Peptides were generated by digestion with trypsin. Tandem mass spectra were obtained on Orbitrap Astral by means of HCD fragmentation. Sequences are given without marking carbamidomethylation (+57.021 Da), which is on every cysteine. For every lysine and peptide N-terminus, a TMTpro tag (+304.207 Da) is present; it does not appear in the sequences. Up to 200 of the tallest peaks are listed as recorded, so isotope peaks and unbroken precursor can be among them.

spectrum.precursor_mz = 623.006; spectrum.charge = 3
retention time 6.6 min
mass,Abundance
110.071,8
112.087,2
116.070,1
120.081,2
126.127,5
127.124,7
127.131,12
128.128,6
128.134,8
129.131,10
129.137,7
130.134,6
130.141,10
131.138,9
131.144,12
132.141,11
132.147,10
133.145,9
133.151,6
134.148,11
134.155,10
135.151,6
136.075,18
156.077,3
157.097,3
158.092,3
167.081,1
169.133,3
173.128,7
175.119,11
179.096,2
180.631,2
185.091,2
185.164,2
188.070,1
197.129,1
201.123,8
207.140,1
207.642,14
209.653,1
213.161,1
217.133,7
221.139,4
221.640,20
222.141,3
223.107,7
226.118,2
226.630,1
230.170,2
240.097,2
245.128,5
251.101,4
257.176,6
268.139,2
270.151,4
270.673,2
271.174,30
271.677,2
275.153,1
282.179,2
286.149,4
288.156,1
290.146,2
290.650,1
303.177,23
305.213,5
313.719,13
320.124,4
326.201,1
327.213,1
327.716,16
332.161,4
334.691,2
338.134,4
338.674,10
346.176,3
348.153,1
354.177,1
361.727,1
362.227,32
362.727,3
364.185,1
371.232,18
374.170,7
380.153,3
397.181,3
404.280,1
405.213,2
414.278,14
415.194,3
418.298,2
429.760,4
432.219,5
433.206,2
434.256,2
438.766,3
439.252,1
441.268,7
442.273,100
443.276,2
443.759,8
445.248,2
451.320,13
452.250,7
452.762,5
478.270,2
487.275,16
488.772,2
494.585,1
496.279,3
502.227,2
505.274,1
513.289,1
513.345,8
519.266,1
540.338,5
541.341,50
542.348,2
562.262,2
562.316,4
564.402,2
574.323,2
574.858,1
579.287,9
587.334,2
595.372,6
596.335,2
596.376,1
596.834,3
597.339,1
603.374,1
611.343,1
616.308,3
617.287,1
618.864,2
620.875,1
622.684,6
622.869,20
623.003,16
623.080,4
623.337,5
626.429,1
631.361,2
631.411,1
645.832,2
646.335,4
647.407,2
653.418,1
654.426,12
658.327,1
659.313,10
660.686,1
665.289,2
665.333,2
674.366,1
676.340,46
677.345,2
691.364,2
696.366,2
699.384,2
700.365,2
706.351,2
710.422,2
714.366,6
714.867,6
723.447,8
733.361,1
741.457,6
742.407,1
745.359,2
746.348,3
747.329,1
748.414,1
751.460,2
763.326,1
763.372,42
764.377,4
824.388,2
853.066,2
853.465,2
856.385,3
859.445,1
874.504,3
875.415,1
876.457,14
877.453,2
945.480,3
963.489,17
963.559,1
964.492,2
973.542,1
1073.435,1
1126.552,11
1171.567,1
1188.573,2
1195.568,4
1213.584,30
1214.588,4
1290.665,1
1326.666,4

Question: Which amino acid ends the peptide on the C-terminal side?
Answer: Residue: arginine (R).

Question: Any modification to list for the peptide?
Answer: Modifications to report: none.

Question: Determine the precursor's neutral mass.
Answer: Computed: 1865.996 Da. Method: (m/z − 1.00728) × 3.

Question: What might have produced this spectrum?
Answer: HVISYSLSPFEQR
Assignment confidence: very strong, 99%

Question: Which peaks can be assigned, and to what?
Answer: 175.119 = y1; 303.177 = y2; 432.219 = y3; 579.287 = y4; 290.146 = y4²⁺; 676.340 = y5; 338.674 = y5²⁺; 763.372 = y6; 876.457 = y7; 963.489 = y8; 1126.552 = y9; 1213.584 = y10; 1326.666 = y11; 442.273 = b1; 221.640 = b1²⁺; 541.341 = b2; 271.174 = b2²⁺; 654.426 = b3; 327.716 = b3²⁺; 741.457 = b4; 371.232 = b4²⁺; 452.762 = b5²⁺; 496.279 = b6²⁺; 596.335 = b8²⁺; 158.092 = y1-NH3; 286.149 = y2-NH3; 415.194 = y3-NH3; 562.262 = y4-NH3; 658.327 = y5-H2O; 659.313 = y5-NH3; 745.359 = y6-H2O; 746.348 = y6-NH3; 945.480 = y8-H2O; 1195.568 = y10-H2O; 723.447 = b4-H2O; 362.227 = b4-H2O²⁺; 443.759 = b5-H2O²⁺; 973.542 = b6-H2O; 487.275 = b6-H2O²⁺; 587.334 = b8-H2O²⁺; 414.278 = a1; 513.345 = a2; 626.429 = a3; 623.003 = prec³⁺; 157.097 = SP-CO internal; 167.081 = SP-H2O internal; 173.128 = IS-CO internal; 185.091 = SP internal; 185.164 = VI-CO internal; 201.123 = IS internal; 213.161 = VI internal; 217.133 = PF-CO internal; 223.107 = SY-CO internal; 245.128 = PF internal; 251.101 = SY internal; 288.156 = SLS internal; 320.124 = SYS-H2O internal; 332.161 = SPF internal; 338.134 = SYS internal; 346.176 = ISY-H2O internal; 364.185 = ISY internal; 374.170 = PFE internal; 502.227 = PFEQ internal; 110.071 = imm H; 112.087 = imm R-NH3; 120.081 = imm F; 136.075 = imm Y; 305.213 = intact tag; 126.127 = tag reporter; 127.124 = tag reporter; 127.131 = tag reporter; 128.128 = tag reporter; 128.134 = tag reporter; 129.131 = tag reporter; 129.137 = tag reporter; 130.134 = tag reporter; 130.141 = tag reporter; 131.138 = tag reporter; 131.144 = tag reporter; 132.141 = tag reporter; 132.147 = tag reporter; 133.145 = tag reporter; 133.151 = tag reporter; 134.148 = tag reporter; 134.155 = tag reporter; 135.151 = tag reporter; 222.141 = b1²⁺ isotope; 271.677 = b2²⁺ isotope; 290.650 = y4²⁺ isotope; 362.727 = b4-H2O²⁺ isotope; 443.276 = b1 isotope; 542.348 = b2 isotope; 623.337 = prec³⁺ isotope; 677.345 = y5 isotope; 764.377 = y6 isotope; 877.453 = y7 isotope; 964.492 = y8 isotope; 1214.588 = y10 isotope

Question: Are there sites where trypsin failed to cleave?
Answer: Missed sites: 0.

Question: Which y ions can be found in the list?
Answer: y1, y2, y3, y4, y5, y6, y7, y8, y9, y10 and y11.

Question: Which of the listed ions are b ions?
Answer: b1, b2, b3, b4, b5, b6 and b8.